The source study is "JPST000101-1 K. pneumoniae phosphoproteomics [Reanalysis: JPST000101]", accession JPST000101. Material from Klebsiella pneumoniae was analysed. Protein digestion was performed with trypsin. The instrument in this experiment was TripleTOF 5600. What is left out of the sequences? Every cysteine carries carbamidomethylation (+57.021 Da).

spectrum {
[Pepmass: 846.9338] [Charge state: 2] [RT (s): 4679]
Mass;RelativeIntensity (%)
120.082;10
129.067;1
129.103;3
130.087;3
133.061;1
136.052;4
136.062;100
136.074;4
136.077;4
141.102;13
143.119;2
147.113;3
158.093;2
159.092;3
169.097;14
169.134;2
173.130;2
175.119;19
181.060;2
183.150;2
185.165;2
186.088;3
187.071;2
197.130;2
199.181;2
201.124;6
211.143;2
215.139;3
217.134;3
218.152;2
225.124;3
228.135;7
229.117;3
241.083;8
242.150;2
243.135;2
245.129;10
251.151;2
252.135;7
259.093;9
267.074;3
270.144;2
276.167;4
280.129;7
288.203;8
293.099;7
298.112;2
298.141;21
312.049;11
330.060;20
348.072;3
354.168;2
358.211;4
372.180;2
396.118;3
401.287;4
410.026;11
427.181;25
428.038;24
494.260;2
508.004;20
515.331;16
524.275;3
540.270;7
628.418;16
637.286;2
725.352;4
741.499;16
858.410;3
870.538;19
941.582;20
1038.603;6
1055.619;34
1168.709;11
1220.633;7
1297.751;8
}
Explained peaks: 1055.619 y9, 427.181 b4-H3PO4, 298.141 b3-H3PO4, 941.582 y8, 870.538 y7, 175.119 y1, 628.418 y5, 515.331 y4, 741.499 y6, 169.097 b2-H3PO4, 1168.709 y10, 259.093 int(EE), 288.203 y2, 1297.751 y11, 241.083 int(EE-H2O), 228.135 int(LN), 540.270 b5-H3PO4, 201.124 int(VE-CO), 1038.603 y9-NH3, 401.287 y3, 725.352 b7-H3PO4, 267.074 b2, 225.124 int(EL-H2O), 186.088 int(NA), 229.117 int(VE), 396.118 b3, 215.139 int(EL-CO), 158.093 y1-NH3, 372.180 int(EEL), 354.168 int(EEL-H2O), 243.135 int(EL)
Proposed peptides:
* S(ph)VEELNAELLNLLR | 99%
Monoisotopic mass: 1691.8495 Da
Mass error: +2.1 ppm
Intensity explained: 48%
Backbone bonds with an ion: 12 of 13
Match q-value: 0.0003
Organism: Klebsiella pneumoniae
Measured neutral mass: 1691.853 Da
Residues the ladder does not order: S1-V2